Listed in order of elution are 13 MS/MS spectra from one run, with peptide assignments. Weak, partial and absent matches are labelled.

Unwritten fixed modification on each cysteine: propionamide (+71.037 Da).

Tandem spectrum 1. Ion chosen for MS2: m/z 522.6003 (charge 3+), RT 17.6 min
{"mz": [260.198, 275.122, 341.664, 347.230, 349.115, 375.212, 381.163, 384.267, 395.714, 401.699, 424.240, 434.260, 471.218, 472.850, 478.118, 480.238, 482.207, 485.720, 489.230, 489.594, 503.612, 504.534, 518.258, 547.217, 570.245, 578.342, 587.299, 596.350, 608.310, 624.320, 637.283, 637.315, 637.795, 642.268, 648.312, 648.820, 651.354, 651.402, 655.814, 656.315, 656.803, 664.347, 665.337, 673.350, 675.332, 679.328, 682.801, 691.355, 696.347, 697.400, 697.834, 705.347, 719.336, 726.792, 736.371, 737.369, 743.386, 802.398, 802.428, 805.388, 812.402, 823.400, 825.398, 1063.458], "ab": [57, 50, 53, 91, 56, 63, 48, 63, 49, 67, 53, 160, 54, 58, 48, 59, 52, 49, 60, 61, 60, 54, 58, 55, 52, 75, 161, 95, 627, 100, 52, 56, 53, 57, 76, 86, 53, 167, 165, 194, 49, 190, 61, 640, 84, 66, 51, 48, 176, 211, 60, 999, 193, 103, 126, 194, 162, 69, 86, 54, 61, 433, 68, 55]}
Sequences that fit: {"GVVRPSM[+15.9949]SQCSSLK": 0.99}
Share of listed intensity explained: 57%
Source protein: IQ motif and SEC7 domain-containing protein 1 (IQSEC1, Q6DN90)
What each peak is: {"260.198": "y2+", "347.230": "y3+", "349.115": "CSS internal", "434.260": "y4+", "485.720": "y8++", "547.217": "PSM[+15.9949]SQ internal", "578.342": "b6-H2O+", "596.350": "b6+", "608.310": "y5+", "655.814": "y11++", "656.315": "y11++ 13C", "673.350": "y12-CH4SO++", "696.347": "y12-H2O++", "705.347": "y12++", "719.336": "y6-NH3+", "736.371": "y6+", "743.386": "b7+", "805.388": "y7-H2O+", "812.402": "b8-H2O+", "823.400": "y7+"}

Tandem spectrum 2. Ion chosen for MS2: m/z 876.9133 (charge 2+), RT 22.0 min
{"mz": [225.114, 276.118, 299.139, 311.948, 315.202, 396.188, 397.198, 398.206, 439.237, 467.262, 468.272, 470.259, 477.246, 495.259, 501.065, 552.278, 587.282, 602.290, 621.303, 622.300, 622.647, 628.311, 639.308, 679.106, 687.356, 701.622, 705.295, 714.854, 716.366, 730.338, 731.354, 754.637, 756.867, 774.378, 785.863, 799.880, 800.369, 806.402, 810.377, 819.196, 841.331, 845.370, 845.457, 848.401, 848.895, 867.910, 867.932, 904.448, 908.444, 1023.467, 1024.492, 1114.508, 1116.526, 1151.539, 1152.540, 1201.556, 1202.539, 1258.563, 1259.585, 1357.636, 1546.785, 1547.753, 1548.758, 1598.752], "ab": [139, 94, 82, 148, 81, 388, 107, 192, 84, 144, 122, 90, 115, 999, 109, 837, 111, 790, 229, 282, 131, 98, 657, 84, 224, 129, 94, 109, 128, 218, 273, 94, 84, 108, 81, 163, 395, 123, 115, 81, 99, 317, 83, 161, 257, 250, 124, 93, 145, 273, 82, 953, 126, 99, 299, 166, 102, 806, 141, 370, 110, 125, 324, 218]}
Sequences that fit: no peptide assigned

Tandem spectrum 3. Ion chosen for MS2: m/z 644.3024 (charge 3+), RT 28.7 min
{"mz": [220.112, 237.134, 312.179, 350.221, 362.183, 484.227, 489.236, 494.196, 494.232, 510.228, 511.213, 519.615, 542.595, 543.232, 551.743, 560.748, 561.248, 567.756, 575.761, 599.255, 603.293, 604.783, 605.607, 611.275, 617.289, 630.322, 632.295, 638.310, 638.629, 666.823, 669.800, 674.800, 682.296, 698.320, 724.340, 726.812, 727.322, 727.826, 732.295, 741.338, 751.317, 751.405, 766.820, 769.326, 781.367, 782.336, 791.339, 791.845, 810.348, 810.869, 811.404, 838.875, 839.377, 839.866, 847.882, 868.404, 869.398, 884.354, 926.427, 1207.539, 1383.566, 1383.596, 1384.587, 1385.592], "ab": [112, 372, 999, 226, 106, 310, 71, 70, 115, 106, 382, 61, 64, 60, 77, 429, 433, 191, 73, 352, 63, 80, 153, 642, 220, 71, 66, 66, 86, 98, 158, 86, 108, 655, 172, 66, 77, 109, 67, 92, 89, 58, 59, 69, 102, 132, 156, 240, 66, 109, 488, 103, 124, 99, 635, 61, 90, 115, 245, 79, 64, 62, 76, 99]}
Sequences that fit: unknown

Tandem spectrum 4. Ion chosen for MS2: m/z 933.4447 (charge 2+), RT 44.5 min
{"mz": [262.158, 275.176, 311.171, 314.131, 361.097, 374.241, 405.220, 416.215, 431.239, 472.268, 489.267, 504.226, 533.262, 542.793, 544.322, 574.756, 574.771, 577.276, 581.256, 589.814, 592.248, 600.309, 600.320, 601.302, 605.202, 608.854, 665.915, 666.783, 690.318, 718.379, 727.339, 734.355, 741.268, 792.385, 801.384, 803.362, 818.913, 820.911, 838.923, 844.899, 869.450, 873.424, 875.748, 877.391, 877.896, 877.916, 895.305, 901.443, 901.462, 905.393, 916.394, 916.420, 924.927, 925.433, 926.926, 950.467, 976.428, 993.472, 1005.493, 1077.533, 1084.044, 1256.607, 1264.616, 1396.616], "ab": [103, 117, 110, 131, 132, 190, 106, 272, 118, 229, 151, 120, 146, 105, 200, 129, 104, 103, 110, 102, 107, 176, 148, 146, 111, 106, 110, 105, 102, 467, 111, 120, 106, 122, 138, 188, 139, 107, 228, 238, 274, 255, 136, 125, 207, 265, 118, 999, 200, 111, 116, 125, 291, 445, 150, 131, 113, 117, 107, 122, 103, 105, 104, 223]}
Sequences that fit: {"LPLM[+15.9949]ECVQM[+15.9949]TQDVQK": 0.90}
Share of listed intensity explained: 29%
Source protein: ATP-dependent 6-phosphofructokinase, platelet type (PFKP, Q01813)
What each peak is: {"374.241": "y3+", "489.267": "y4+", "600.309": "b5+", "718.379": "y6+", "873.424": "b7+", "901.443": "prec-CH4SO++", "924.927": "prec-NH3++", "925.433": "prec-NH3++ 13C", "993.472": "y8+"}

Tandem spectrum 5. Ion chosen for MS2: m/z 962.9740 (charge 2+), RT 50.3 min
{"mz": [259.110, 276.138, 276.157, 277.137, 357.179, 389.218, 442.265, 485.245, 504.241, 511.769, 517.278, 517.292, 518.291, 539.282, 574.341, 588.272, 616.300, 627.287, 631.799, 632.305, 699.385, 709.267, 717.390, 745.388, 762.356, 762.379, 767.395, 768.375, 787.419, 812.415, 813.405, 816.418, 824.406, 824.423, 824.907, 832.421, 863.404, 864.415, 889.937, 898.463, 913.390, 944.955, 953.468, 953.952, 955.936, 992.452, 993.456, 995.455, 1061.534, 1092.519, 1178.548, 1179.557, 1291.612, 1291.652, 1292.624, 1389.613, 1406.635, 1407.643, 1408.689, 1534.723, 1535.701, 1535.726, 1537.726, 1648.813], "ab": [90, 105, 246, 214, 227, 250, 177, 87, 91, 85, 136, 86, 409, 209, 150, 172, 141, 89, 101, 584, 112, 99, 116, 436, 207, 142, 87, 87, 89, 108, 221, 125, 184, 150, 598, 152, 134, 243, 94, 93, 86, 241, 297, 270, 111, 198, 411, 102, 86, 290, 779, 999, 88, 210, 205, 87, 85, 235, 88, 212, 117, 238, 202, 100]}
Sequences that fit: unidentified
A peptide near this m/z would explain some peaks: FQIQDISVETEDNKEK (2+), giving y2+ 276.157, b3+ 389.218, b4+ 517.278, y4+ 518.291, b5+ 632.305, b6+ 745.388, b7+ 832.421, y8+ 992.452, y10+ 1178.548, y13+ 1534.723

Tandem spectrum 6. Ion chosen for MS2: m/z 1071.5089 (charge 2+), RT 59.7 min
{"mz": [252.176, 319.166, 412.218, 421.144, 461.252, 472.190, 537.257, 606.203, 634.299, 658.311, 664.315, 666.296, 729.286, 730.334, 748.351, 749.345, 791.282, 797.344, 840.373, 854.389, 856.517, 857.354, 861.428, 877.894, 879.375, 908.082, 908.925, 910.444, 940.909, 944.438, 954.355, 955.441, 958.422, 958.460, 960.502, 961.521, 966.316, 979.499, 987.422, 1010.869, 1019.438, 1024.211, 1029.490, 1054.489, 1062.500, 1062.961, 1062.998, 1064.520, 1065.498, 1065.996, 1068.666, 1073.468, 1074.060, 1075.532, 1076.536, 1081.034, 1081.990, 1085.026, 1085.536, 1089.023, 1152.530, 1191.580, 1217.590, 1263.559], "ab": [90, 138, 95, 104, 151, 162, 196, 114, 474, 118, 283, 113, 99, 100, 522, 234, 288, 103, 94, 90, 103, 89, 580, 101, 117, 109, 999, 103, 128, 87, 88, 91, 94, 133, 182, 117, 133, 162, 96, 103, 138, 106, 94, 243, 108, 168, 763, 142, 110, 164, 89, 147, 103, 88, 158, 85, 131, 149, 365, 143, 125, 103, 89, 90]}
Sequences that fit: {"EPVPMQDQEQVLNDTVDGK": 0.99}
Share of listed intensity explained: 44%
Source protein: Ras GTPase-activating protein 1 (RASA1, P20936)
What each peak is: {"319.166": "y3+", "472.190": "PMQD internal", "634.299": "y6+", "664.315": "b6-H2O+", "729.286": "PMQDQE internal", "730.334": "y7-H2O+", "748.351": "y7+", "797.344": "b7+", "861.428": "y8+", "908.925": "y16++", "958.460": "y17++", "960.502": "y9+", "1062.500": "prec-H2O++", "1062.998": "prec-NH3++", "1217.590": "y11+", "1263.559": "b11-H2O+"}

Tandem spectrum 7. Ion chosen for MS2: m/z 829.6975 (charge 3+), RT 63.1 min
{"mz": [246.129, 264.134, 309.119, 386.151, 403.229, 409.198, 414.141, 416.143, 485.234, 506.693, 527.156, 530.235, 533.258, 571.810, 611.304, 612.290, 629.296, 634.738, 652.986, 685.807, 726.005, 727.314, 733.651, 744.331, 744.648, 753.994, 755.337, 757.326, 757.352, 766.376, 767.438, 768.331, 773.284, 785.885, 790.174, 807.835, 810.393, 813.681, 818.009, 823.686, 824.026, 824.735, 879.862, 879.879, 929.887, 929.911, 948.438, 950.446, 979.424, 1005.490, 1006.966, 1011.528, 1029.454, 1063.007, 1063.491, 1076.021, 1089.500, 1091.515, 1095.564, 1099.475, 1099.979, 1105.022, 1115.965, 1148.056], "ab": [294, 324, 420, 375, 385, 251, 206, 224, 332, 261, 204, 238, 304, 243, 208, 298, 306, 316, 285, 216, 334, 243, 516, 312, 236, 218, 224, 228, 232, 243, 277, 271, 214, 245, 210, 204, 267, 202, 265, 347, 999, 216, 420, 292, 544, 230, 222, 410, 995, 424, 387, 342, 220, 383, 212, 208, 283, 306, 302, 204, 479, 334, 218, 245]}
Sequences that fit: {"QGACVVTGSEDM[+15.9949]CVHFFDVER": 0.60}
What each peak is: {"403.229": "y3+", "414.141": "b4-NH3+", "530.235": "b5+", "611.304": "b6-H2O+", "612.290": "b6-NH3+", "629.296": "b6+", "823.686": "prec-H2O+++", "824.026": "prec-NH3+++", "929.887": "y15++", "979.424": "y16++", "1115.965": "y18++"}

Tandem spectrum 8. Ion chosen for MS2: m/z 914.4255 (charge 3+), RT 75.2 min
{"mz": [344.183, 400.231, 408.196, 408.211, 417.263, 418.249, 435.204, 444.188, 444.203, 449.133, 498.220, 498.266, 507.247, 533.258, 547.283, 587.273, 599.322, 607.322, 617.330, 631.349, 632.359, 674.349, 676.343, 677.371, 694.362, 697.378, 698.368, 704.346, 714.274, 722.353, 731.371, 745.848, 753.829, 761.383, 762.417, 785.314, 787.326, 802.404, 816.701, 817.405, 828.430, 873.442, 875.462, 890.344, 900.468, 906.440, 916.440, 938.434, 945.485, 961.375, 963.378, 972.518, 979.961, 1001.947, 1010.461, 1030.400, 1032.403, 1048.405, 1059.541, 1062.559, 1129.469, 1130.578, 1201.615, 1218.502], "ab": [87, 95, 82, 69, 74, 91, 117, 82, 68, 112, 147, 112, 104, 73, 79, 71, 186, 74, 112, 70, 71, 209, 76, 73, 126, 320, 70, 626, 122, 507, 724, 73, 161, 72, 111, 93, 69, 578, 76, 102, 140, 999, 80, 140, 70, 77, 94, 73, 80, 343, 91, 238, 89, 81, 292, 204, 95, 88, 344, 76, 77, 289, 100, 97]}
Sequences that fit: {"FICTSVPVDADM[+15.9949]CAASVAAGGAEELR": 0.90}
Share of listed intensity explained: 56%
Source protein: Neuronal pentraxin-1 (NPTX1, Q15818)
What each peak is: {"435.204": "b3+", "449.133": "DADM[+15.9949] internal", "498.220": "PVDAD internal", "599.322": "y5-H2O+", "617.330": "y5+", "674.349": "y6+", "694.362": "a6+", "704.346": "b6-H2O+", "722.353": "b6+", "731.371": "y7+", "802.404": "y8+", "873.442": "y9+", "900.468": "b8-H2O+", "972.518": "y10+", "1001.947": "y20-NH3++", "1010.461": "y20++", "1059.541": "y11+", "1130.578": "y12+", "1201.615": "y13+"}

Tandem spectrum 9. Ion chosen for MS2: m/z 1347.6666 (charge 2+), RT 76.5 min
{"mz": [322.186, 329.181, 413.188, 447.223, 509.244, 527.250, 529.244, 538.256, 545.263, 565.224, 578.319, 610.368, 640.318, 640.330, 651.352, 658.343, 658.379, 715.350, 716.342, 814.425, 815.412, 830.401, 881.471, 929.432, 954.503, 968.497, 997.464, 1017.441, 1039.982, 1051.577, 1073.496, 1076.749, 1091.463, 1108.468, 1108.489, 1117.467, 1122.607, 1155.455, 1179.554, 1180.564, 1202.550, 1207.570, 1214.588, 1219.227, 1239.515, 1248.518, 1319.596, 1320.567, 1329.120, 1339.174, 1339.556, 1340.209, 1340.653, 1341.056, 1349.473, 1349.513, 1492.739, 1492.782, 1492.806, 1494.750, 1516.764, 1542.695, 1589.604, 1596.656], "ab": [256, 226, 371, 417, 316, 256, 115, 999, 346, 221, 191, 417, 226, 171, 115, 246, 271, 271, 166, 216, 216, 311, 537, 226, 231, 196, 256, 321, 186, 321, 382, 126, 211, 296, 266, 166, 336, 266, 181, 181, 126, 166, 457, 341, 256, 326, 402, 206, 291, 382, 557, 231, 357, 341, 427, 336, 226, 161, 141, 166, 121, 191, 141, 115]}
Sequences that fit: {"EIGMPFSQGPGTPATTAVAPCPAGLPR": 0.60}
What each peak is: {"413.188": "b4-H2O+", "610.368": "y6+", "881.471": "y8+", "929.432": "b9-H2O+", "1051.577": "y10+", "1122.607": "y11+", "1202.550": "b12+", "1339.174": "prec-NH3++", "1492.806": "y15+"}

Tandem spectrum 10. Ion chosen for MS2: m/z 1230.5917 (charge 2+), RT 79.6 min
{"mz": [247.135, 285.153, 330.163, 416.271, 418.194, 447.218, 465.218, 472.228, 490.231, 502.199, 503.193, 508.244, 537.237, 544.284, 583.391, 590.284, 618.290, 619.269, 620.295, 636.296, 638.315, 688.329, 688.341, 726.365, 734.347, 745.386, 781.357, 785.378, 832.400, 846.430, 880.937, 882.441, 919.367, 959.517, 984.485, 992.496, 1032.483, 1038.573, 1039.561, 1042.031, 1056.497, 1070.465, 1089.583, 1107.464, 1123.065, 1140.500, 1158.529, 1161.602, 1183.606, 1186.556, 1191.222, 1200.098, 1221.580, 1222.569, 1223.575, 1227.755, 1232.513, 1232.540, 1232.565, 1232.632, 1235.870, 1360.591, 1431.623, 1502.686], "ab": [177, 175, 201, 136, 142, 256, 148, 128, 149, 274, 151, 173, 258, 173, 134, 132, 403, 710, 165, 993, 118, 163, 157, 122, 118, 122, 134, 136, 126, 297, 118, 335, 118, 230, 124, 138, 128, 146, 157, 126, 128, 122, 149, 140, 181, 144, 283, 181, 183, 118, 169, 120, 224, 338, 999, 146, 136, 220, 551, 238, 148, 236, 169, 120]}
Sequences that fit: {"QTYSGVPIIAANM[+15.9949]DTVGTFEMAK": 0.55, "QTYSGVPIIAANMDTVGTFEM[+15.9949]AK": 0.05}
What each peak is (best match): {"537.237": "b5+", "618.290": "b6-H2O+", "619.269": "b6-NH3+", "636.296": "b6+", "846.430": "b8+", "882.441": "y8+", "959.517": "b9+", "1221.580": "prec-H2O++"}

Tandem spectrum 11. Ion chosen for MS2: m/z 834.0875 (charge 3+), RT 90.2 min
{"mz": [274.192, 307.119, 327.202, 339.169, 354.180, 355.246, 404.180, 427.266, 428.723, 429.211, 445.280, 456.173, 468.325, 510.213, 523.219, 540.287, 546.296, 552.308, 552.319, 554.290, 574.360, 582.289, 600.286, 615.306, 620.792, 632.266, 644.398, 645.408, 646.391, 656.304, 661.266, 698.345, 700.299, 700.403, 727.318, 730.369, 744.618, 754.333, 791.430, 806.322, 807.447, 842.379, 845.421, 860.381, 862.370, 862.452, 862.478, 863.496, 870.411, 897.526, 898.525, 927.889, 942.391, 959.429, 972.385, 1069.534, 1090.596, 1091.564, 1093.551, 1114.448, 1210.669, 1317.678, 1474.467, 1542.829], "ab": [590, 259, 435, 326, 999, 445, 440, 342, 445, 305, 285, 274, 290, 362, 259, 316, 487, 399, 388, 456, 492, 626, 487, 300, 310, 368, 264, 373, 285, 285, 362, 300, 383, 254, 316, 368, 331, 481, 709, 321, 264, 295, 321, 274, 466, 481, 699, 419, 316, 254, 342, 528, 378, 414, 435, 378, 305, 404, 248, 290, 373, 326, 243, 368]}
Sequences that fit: {"NAIDDGCVVPGAGAVEVAM[+15.9949]AEALIK": 0.60}
What each peak is: {"644.398": "y6+", "791.430": "y7+", "862.478": "y8+", "1090.596": "y10+", "1542.829": "y16+"}

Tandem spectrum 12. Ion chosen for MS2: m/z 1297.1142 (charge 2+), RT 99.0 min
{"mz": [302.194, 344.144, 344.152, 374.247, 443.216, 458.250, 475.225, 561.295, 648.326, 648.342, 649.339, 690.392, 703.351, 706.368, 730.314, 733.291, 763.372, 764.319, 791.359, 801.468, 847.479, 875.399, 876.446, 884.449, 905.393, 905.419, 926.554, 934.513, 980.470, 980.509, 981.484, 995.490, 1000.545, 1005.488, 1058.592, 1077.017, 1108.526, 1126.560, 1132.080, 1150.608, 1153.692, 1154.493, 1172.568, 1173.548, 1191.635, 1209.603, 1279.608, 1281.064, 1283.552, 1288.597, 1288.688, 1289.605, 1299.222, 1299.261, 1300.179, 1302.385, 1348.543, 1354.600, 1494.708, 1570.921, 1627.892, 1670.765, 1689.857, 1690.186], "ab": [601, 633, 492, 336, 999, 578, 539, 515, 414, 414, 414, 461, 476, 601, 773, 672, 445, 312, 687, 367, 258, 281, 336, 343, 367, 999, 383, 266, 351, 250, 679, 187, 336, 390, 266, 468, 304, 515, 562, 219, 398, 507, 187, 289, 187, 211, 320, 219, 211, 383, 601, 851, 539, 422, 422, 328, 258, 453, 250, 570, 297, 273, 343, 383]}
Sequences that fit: {"DDLVLM[+15.9949]DSPGIDVTTELDSWIDK": 0.90}
Share of listed intensity explained: 22%
Source protein: Mitofusin-2 (MFN2, O95140)
What each peak is: {"344.144": "b3+", "443.216": "b4+", "475.225": "VLM[+15.9949]D internal", "561.295": "y4+", "648.342": "y5+", "763.372": "y6+", "876.446": "y7+", "905.393": "b8+", "1005.488": "y8+", "1172.568": "b11+", "1288.597": "prec-NH3++", "1289.605": "y11-NH3+"}

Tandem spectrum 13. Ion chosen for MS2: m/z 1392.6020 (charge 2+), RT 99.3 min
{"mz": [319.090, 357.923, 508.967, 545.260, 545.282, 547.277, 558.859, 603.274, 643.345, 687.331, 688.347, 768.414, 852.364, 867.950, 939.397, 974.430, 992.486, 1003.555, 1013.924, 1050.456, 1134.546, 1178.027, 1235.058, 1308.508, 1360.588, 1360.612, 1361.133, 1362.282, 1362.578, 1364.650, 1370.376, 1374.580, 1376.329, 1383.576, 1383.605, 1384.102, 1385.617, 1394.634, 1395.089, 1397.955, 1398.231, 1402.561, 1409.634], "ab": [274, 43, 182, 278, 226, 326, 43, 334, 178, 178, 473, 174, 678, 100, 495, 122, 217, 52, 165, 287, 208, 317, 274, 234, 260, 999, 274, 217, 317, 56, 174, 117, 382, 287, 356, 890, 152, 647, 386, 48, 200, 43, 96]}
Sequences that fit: {"[+42.0106]-M[+15.9949]ELLAAAFSAACAVDHDSSTSESDAR": 0.90}
Share of listed intensity explained: 32%
Source protein: Isoform 2 of Ephexin-1 (NGEF, Q8N5V2-2)
What each peak is: {"319.090": "b2+", "545.260": "b4+", "687.331": "b6+", "852.364": "y8+", "939.397": "y9+", "992.486": "b9+", "1013.924": "y19++", "1134.546": "b11+", "1383.605": "prec-H2O++", "1384.102": "prec-NH3++"}

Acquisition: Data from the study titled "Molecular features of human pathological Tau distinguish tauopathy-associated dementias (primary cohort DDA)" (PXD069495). Biological source: Homo sapiens. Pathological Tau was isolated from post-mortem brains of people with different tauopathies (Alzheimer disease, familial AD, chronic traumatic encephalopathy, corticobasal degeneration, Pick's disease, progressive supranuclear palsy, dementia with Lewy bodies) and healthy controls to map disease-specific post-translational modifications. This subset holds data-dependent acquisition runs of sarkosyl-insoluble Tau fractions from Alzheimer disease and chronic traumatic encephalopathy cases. Proteolytic enzyme: trypsin. Note that the instrument was timsTOF Pro.